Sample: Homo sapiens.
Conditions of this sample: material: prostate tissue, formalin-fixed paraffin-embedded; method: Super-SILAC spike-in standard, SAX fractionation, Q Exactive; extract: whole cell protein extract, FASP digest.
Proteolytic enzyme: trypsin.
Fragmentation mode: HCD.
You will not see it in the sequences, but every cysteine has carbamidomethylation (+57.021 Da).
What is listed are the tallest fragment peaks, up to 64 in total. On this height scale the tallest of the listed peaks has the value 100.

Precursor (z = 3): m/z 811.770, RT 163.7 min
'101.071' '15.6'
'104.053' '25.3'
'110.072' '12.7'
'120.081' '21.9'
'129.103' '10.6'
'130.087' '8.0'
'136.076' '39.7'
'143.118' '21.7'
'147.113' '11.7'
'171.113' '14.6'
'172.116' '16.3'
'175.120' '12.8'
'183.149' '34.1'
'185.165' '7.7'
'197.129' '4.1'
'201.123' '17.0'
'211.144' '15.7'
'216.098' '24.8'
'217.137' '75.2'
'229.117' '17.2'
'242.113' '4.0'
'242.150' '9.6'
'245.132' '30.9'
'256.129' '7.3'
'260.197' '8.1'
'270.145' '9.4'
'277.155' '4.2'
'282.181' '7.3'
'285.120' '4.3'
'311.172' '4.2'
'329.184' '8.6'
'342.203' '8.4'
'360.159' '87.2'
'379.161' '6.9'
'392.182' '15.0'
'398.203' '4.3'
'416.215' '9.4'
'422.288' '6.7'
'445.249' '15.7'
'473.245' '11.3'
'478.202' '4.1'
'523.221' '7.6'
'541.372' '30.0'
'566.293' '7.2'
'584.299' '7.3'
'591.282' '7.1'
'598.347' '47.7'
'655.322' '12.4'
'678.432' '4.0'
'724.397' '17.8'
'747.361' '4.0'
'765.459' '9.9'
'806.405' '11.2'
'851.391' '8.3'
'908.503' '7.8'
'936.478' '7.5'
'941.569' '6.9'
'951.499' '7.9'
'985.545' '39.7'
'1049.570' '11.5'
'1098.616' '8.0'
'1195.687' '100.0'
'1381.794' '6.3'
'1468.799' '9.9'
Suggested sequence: MLDLYSQISSVPIGYSHPALLK picked at isotope +1 [strong, 90%]
Mods: none; Observed mass: 2432.288 Da (M+1 peak); Order not fixed by the main ion series: M1-L2, Y5-Q7, S10-V11, P12-I13, G14-Y15, P18-L20
Interpreted peaks: 101.071 (imm. Q); 104.053 (imm. M); 110.072 (imm. H); 129.103 (y1-H2O); 130.087 (y1-NH3); 136.076 (imm. Y); 143.118 (IG-CO internal); 147.113 (y1); 171.113 (IG internal); 183.149 (PI-CO internal); 197.129 (VP internal); 201.123 (IS internal); 211.144 (PI internal); 216.098 (SQ internal); 217.137 (a2); 229.117 (LD internal); 242.150 (QI internal); 245.132 (b2); 260.197 (y2); 277.155 (LY internal); 282.181 (PAL internal); 311.172 (SQI-H2O internal); 329.184 (SQI internal); 342.203 (LDL internal); 360.159 (b3); 379.161 (YSQ internal); 392.182 (DLY internal); 416.215 (SQIS internal); 445.249 (a4); 473.245 (b4); 541.372 (y5); 598.347 (y11²⁺); 655.322 (PIGYSH internal); 678.432 (y6); 765.459 (y7); 851.391 (b7); 985.545 (y9); 1195.687 (y11); 1381.794 (y13); 1468.799 (y14)